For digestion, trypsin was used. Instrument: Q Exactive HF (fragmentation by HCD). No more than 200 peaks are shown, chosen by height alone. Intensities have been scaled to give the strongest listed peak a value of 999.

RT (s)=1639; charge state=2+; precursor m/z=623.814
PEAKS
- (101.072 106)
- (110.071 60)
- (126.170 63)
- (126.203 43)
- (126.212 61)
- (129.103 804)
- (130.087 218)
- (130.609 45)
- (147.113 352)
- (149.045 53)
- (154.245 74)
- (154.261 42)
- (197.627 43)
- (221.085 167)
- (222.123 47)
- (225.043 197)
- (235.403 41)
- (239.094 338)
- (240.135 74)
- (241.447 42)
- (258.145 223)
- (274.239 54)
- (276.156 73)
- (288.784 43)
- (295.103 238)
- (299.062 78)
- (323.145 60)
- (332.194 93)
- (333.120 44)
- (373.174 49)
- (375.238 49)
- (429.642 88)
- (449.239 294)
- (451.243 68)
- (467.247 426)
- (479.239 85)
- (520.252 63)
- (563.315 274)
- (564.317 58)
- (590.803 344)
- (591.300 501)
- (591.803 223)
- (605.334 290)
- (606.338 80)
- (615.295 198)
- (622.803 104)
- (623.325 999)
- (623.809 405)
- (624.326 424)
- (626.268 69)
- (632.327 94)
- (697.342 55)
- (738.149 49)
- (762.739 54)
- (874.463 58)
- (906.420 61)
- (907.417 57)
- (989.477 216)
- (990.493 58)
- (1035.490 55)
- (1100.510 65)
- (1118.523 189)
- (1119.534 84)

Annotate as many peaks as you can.
147.11 is y1 +K, 276.16 is y2 +E, 632.33 is y5 +VQE, 874.46 is y7 +EI, 989.48 is y8 +D, 1118.52 is y9 +E, 258.15 is b2 +KE, 373.17 is b3 +D, 615.30 is b5 +EI, 1100.51 is b9, 129.10 is y1-H2O, 130.09 is y1-NH3, 240.14 is b2-H2O, 697.34 is b6-NH3, 623.81 is prec++, 101.07 is imm. Q, 1119.53 is y9 iso1

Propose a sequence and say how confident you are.
  KEDEIVQEEK, probability 99%